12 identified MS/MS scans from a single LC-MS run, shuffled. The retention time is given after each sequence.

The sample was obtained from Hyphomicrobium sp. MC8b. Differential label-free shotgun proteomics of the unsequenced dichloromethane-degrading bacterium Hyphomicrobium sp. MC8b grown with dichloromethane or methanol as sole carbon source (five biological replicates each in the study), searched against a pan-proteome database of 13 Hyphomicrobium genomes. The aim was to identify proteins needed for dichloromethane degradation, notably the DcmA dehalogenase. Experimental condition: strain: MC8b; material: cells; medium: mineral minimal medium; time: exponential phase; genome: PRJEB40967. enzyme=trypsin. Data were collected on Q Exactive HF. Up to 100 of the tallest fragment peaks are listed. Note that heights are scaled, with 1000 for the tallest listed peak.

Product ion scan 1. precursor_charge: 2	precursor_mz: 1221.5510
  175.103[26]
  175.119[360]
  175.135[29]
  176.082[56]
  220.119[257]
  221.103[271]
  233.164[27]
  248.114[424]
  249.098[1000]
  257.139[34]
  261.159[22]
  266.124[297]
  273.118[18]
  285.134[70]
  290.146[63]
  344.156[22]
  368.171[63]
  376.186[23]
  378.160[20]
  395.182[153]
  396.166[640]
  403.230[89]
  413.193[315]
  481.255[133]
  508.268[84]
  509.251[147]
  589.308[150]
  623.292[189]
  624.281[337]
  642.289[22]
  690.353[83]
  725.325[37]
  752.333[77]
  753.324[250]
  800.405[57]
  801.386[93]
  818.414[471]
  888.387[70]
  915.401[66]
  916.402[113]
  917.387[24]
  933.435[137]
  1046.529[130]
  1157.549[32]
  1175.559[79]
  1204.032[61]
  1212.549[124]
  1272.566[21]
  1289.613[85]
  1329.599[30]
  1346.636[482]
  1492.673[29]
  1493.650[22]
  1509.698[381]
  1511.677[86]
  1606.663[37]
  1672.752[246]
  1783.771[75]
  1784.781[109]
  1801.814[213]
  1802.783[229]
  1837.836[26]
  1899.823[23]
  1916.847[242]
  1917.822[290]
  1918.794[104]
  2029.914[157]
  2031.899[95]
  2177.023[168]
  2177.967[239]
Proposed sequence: QHFIDEYYGNELDQTWLDR
Reliability: confident
Ion assignments: 175.119: y1, 233.164: int(FI-CO), 248.114: b2-H2O, 249.098: b2-NH3, 257.139: int(HF-CO), 261.159: int(FI), 266.124: b2, 273.118: y2-NH3, 285.134: int(HF), 290.146: y2, 376.186: int(FID), 395.182: b3-H2O, 396.166: b3-NH3, 403.230: y3, 413.193: b3, 508.268: b4-H2O, 509.251: b4-NH3, 589.308: y4, 623.292: b5-H2O, 624.281: b5-NH3, 690.353: y5, 752.333: b6-H2O, 753.324: b6-NH3, 800.405: y6-H2O, 801.386: y6-NH3, 818.414: y6, 915.401: b7-H2O, 933.435: y7, 1046.529: y8, 1157.549: y9-H2O, 1175.559: y9, 1212.549: parent-H2O 2+, 1289.613: y10, 1329.599: y11-NH3, 1346.636: y11, 1492.673: y12-NH3, 1509.698: y12, 1606.663: b13-H2O, 1672.752: y13, 1783.771: y14-H2O, 1784.781: y14-NH3, 1801.814: y14, 1899.823: y15-NH3, 1916.847: y15, 2029.914: y16
tR = 77.1 min

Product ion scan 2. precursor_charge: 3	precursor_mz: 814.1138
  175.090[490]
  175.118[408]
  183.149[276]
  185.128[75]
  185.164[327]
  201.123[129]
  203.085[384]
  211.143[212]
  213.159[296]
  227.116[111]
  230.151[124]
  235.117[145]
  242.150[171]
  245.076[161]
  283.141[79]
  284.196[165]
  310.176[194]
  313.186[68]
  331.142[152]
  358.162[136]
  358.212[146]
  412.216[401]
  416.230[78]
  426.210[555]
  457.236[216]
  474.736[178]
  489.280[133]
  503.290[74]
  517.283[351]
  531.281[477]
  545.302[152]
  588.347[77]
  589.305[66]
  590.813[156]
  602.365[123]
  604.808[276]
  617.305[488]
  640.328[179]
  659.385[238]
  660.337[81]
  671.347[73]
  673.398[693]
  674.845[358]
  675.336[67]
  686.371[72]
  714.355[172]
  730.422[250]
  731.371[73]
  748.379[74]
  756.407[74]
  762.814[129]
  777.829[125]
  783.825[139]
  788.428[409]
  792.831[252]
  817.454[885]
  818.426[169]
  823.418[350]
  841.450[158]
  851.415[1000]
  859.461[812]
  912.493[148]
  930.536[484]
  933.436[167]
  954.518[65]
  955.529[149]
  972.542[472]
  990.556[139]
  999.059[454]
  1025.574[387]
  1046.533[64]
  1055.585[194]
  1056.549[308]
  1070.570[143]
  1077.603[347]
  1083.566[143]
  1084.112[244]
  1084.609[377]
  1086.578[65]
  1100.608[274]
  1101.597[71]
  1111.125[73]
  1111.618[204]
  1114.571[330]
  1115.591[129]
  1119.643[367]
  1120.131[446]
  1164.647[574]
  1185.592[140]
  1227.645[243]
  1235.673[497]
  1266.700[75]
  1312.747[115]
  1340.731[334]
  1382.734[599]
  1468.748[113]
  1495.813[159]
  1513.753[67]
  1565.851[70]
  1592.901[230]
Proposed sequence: AMAGISANRLELLQIADAVAREK
Reliability: confident
Ion assignments: 175.090: a2, 203.085: b2, 242.150: int(AGI), 313.186: int(QIA), 331.142: b4, 426.210: b5-H2O, 503.290: y4, 602.365: y5, 673.398: y6, 788.428: y7, 841.450: y8-H2O, 859.461: y8, 954.518: y9-H2O, 955.529: y17 2+, 972.542: y9, 990.556: y18-NH3 2+, 999.059: y18 2+, 1055.585: y19 2+, 1083.566: y10-NH3, 1084.112: y20 2+, 1084.609: y20 2+ iso1, 1086.578: a11, 1100.608: y10, 1111.125: y21-NH3 2+, 1114.571: b11, 1119.643: y21 2+, 1227.645: b12, 1340.731: b13
tR = 77.5 min

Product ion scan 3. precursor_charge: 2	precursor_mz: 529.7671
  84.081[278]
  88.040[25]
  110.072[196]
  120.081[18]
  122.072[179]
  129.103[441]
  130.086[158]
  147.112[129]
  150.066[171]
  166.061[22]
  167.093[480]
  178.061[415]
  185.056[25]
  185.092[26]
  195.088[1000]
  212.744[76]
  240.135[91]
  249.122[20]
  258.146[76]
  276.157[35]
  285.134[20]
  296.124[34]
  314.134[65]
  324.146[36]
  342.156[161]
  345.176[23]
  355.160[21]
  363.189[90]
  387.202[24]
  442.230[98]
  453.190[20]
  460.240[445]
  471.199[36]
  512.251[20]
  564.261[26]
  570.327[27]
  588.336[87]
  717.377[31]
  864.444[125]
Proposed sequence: GHFEKPSEK
Reliability: confident
Ion assignments: 84.081: immonium K-NH3, 110.072: immonium H, 120.081: immonium F, 129.103: y1-H2O, 130.086: y1-NH3, 147.112: y1, 167.093: a2, 185.092: int(PS), 195.088: b2, 258.146: y2-H2O, 276.157: y2, 285.134: int(HF), 296.124: int(PSE-H2O), 314.134: int(PSE), 324.146: b3-H2O, 342.156: b3, 345.176: y3-H2O, 363.189: y3, 442.230: y4-H2O, 453.190: b4-H2O, 460.240: y4, 471.199: b4, 570.327: y5-H2O, 588.336: y5, 717.377: y6, 864.444: y7
tR = 5.5 min

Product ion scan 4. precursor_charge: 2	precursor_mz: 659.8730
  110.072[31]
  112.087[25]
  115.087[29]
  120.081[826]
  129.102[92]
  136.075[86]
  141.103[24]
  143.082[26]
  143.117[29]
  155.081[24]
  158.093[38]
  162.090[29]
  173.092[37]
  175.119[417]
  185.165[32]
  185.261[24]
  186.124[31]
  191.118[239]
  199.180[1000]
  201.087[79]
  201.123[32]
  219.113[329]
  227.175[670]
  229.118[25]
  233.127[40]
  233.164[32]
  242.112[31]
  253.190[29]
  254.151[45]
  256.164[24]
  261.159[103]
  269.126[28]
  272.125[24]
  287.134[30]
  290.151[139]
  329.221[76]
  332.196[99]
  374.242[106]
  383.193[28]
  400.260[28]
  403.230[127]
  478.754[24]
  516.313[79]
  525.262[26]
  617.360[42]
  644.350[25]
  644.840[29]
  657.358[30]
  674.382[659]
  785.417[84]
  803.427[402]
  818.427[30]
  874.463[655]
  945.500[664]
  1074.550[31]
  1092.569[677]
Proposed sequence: LLFAAEGTLVER
Reliability: confident
Ion assignments: 112.087: immonium R-NH3, 115.087: int(AA-CO), 120.081: immonium F, 143.082: int(AA), 158.093: y1-NH3, 173.092: int(AE-CO), 175.119: y1, 191.118: int(FA-CO), 199.180: a2, 201.087: int(AE), 201.123: int(VE-CO), 219.113: int(FA), 227.175: b2, 229.118: int(VE), 233.164: int(LF-CO), 261.159: int(LF), 272.125: int(AAE), 287.134: y2-NH3, 290.151: int(FAA), 332.196: int(LFA), 374.242: b3, 403.230: y3, 516.313: b5, 617.360: y5, 657.358: y6-NH3, 674.382: y6, 785.417: b8-H2O, 803.427: b8, 874.463: y8, 945.500: y9, 1074.550: y10-H2O, 1092.569: y10
tR = 69.8 min

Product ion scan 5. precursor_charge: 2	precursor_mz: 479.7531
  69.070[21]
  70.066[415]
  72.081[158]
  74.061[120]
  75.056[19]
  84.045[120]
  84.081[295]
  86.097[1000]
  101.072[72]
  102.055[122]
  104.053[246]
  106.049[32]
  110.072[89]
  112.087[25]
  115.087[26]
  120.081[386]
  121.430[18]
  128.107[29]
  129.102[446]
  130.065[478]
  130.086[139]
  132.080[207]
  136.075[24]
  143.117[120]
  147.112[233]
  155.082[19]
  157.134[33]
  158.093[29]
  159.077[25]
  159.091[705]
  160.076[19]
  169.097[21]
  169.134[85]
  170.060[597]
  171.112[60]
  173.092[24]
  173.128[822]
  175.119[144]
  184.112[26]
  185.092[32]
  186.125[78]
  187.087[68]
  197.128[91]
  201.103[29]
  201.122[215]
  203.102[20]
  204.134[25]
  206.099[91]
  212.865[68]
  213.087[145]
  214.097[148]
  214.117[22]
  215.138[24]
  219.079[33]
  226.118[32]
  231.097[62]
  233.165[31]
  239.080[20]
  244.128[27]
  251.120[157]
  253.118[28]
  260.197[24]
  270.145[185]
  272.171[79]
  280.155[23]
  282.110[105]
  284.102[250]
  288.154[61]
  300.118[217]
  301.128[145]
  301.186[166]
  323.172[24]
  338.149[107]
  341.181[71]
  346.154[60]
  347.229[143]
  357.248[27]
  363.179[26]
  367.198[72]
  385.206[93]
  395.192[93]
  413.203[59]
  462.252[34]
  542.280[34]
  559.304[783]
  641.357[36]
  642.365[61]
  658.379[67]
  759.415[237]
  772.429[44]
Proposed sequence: WNVPDSIK
Reliability: confident
Ion assignments: 70.066: immonium P, 72.081: immonium V, 84.081: immonium K-NH3, 86.097: immonium L/I, 129.102: y1-H2O, 130.086: y1-NH3, 147.112: y1, 159.091: immonium W, 260.197: y2, 280.155: y5 2+, 282.110: int(PDS-H2O), 284.102: b2-NH3, 300.118: int(PDS), 301.128: b2, 347.229: y3, 413.203: int(PDSI), 462.252: y4, 542.280: y5-NH3, 559.304: y5, 641.357: y6-NH3, 658.379: y6, 772.429: y7
tR = 50.1 min

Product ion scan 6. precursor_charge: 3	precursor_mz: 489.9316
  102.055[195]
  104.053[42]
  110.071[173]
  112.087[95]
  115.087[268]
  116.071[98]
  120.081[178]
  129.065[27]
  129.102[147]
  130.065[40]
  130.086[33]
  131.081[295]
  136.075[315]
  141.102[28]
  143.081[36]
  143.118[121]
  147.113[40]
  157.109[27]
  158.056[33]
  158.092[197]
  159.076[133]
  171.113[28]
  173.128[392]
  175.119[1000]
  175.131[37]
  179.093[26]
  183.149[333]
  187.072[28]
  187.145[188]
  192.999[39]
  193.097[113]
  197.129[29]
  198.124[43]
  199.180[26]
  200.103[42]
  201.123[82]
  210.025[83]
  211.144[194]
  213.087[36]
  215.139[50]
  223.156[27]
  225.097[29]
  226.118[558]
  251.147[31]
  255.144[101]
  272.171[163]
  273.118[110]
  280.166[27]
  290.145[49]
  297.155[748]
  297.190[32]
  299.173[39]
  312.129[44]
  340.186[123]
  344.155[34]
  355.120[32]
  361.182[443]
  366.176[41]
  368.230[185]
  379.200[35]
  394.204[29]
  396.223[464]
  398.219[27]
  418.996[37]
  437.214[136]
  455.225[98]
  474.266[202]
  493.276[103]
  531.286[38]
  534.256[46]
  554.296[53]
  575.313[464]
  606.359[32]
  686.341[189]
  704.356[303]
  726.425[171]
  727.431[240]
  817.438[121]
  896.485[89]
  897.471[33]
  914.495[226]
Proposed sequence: SAPQAVPLETLADR
Reliability: confident
Ion assignments: 102.055: immonium E, 112.087: immonium R-NH3, 131.081: a2, 157.109: y1-H2O, 158.092: y1-NH3, 159.076: b2, 175.119: y1, 273.118: y2-NH3, 290.145: y2, 297.155: int(APQ), 299.173: int(QAV), 340.186: int(PLE), 344.155: y3-NH3, 361.182: y3, 366.176: b4-H2O, 396.223: int(PQAV), 437.214: b5-H2O, 455.225: b5, 474.266: y4, 493.276: int(PQAVP), 554.296: b6, 575.313: y5, 606.359: int(PQAVPL), 686.341: y6-H2O, 704.356: y6, 817.438: y7, 896.485: y8-H2O, 897.471: y8-NH3, 914.495: y8
tR = 58.6 min

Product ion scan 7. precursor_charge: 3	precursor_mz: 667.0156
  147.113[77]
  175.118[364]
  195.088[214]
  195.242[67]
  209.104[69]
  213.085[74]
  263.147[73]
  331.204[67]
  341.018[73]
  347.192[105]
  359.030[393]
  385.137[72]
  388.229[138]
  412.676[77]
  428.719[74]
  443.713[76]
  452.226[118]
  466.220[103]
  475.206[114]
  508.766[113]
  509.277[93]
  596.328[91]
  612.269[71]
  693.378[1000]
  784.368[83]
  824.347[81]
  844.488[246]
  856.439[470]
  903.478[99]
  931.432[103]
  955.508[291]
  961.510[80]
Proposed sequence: HGFKANEFIVYPAHGVGR
Reliability: confident
Ion assignments: 175.118: y1, 195.088: b2, 209.104: int(AH), 263.147: y5 2+, 331.204: y3, 347.192: y7 2+, 388.229: y4, 428.719: y8 2+, 466.220: b8 2+, 596.328: y6, 693.378: y7, 784.368: b7, 856.439: y8, 931.432: b8, 955.508: y9
tR = 41.5 min

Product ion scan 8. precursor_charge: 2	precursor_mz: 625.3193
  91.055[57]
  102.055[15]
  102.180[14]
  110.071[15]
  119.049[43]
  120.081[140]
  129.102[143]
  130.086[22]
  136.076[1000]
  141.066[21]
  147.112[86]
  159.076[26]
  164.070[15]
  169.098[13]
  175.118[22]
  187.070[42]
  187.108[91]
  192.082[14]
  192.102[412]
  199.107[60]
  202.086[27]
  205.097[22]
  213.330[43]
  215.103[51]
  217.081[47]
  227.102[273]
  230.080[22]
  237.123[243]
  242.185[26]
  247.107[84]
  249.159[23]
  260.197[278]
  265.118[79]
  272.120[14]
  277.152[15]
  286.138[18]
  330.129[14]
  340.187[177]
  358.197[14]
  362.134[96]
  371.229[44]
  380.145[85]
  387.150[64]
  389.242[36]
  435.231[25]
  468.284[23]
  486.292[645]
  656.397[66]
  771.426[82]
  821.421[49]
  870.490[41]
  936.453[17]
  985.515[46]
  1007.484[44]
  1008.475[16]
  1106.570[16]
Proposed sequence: YTDVDGIPELK
Reliability: confident
Ion assignments: 102.055: immonium E, 129.102: y1-H2O, 130.086: y1-NH3, 136.076: immonium Y, 147.112: y1, 187.108: int(DV-CO), 199.107: int(PE-CO), 215.103: int(DV), 217.081: int(TD), 227.102: int(PE), 237.123: a2, 242.185: y2-H2O, 247.107: b2-H2O, 260.197: y2, 265.118: b2, 286.138: int(DGI), 330.129: int(DVD), 340.187: int(IPE), 362.134: b3-H2O, 371.229: y3-H2O, 380.145: b3, 387.150: int(DVDG), 389.242: y3, 468.284: y4-H2O, 486.292: y4, 656.397: y6, 771.426: y7, 870.490: y8, 985.515: y9
tR = 56.9 min

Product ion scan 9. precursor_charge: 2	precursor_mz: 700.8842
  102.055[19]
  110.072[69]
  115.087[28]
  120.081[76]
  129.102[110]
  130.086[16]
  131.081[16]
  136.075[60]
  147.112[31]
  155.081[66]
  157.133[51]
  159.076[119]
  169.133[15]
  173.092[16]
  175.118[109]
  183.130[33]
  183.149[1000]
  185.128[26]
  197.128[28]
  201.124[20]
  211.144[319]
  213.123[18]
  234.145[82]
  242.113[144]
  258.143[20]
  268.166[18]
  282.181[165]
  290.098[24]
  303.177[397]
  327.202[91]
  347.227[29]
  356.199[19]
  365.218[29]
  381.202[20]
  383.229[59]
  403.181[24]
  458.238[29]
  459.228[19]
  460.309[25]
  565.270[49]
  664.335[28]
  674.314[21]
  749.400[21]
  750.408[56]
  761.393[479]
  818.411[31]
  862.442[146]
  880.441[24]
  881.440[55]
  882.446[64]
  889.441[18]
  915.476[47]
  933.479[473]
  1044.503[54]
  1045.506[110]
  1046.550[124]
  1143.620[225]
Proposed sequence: TGVPIATPVFDGAR
Reliability: probable
Ion assignments: 120.081: immonium F, 131.081: a2, 155.081: int(AT-H2O), 157.133: int(IA-CO), 159.076: b2, 169.133: int(VP-CO), 173.092: int(AT), 175.118: y1, 183.149: int(PI-CO), 185.128: int(IA), 197.128: int(VP), 211.144: int(PI), 258.143: b3, 282.181: int(PIA), 303.177: y3, 381.202: y7 2+, 383.229: int(PIAT), 458.238: y9-H2O 2+, 565.270: y5, 664.335: y6, 761.393: y7, 862.442: y8, 915.476: y9-H2O, 933.479: y9, 1046.550: y10, 1143.620: y11
tR = 64.5 min

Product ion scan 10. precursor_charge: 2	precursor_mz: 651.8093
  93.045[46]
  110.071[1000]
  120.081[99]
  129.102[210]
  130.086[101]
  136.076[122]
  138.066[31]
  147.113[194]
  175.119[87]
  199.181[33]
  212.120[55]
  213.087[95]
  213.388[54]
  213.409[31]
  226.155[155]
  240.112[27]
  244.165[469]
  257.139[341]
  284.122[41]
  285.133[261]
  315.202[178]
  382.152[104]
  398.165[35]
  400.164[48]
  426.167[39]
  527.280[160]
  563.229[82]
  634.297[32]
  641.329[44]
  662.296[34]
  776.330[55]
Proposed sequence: NFDWVNPDAPK
Reliability: confident
Ion assignments: 120.081: immonium F, 129.102: y1-H2O, 130.086: y1-NH3, 147.113: y1, 226.155: y2-H2O, 244.165: y2, 284.122: int(PDA), 315.202: y3, 398.165: int(NPDA), 527.280: y5, 563.229: b4, 634.297: a5, 641.329: y6, 662.296: b5, 776.330: b6
tR = 30.2 min

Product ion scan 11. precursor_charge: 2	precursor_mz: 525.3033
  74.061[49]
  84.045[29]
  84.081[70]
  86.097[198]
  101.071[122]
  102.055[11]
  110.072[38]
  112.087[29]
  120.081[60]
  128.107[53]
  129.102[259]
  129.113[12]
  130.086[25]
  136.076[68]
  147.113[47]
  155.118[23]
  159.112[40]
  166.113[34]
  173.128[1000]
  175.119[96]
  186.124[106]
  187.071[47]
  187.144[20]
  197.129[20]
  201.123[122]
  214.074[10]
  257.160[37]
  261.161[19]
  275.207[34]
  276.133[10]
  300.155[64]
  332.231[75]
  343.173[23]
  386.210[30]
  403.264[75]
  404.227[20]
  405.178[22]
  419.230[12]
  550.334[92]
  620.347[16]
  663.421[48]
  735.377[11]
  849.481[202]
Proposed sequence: TVAEVFAGKK
Reliability: confident
Ion assignments: 74.061: a1, 84.045: immonium E-H2O, 84.081: immonium K-NH3, 102.055: immonium E, 120.081: immonium F, 129.102: y1-H2O, 130.086: y1-NH3, 147.113: y1, 173.128: a2, 186.124: int(GK), 201.123: b2, 257.160: int(AGK), 275.207: y2, 276.133: int(FAG), 300.155: int(VAE), 332.231: y3, 403.264: y4, 404.227: int(FAGK), 550.334: y5, 849.481: y8
tR = 26.6 min

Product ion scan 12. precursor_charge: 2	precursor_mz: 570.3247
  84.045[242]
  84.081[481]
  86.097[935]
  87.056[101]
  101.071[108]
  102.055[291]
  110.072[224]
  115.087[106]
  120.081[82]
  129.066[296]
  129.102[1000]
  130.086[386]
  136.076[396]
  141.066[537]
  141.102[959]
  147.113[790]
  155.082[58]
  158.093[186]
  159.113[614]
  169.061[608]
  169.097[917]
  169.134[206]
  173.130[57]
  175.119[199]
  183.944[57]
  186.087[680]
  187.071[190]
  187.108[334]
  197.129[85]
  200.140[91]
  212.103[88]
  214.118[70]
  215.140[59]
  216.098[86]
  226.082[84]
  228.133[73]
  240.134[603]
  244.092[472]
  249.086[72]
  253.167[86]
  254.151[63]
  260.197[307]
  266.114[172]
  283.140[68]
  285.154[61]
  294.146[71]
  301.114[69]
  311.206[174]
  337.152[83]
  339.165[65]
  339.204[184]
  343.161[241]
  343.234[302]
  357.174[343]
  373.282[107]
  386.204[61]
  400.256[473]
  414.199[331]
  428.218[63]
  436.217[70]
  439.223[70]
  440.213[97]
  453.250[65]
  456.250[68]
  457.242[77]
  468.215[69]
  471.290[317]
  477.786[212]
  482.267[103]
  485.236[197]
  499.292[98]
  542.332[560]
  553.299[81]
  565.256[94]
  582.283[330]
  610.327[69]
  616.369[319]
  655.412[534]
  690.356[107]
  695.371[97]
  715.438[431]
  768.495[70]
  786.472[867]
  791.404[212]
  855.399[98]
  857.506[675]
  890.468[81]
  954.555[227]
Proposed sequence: ANPAAVNEILK
Reliability: confident
Ion assignments: 84.045: immonium E-H2O, 84.081: immonium K-NH3, 86.097: immonium L/I, 87.056: immonium N, 102.055: immonium E, 129.102: y1-H2O, 130.086: y1-NH3, 147.113: y1, 158.093: a2, 169.061: b2-NH3, 186.087: b2, 240.134: int(PAA), 260.197: y2, 266.114: b3-NH3, 283.140: b3, 285.154: int(AVN), 337.152: b4-NH3, 339.165: int(NEI-H2O), 339.204: int(PAAV), 343.161: int(VNE), 357.174: int(NEI), 373.282: y3, 414.199: int(AVNE), 453.250: int(PAAVN), 477.786: y9 2+, 616.369: y5, 715.438: y6, 786.472: y7, 857.506: y8, 954.555: y9
tR = 46.3 min